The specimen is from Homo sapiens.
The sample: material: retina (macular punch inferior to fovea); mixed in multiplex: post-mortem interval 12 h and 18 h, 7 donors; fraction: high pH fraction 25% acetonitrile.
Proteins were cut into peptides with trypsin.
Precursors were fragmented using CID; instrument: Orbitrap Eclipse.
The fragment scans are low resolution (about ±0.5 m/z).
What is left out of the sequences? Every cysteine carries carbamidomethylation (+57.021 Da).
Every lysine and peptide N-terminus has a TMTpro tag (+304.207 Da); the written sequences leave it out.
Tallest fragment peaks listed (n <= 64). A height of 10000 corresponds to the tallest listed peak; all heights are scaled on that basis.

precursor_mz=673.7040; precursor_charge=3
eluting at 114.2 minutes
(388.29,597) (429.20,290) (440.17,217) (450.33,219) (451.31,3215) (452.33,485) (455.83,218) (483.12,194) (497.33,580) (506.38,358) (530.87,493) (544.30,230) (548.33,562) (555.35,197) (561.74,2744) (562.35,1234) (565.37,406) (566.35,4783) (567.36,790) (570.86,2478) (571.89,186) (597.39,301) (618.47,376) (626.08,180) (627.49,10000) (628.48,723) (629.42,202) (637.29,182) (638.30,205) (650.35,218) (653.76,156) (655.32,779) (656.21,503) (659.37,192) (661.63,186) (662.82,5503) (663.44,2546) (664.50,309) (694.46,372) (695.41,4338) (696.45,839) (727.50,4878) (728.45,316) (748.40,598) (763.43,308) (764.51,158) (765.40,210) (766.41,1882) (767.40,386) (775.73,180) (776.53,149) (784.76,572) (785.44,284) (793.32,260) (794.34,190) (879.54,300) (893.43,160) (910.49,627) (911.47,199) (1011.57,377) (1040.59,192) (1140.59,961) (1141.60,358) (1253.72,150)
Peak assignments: 451.31 y1 +K | 695.41 y3 +ML | 879.54 y5 +AL | 793.32 y11(2+) | 650.35 b3 +ESE | 1140.59 b7 | 570.86 b7(2+) | 662.82 b9(2+) +AL | 561.74 b7-H2O(2+) | 452.33 y1 13C | 696.45 y3 13C
Best match: ESEEVFDALMLK
ID confidence: 0.55
Competing matches: ESEEVFDLAMLK, probability 0.30
The order of two neighbouring residues is in doubt.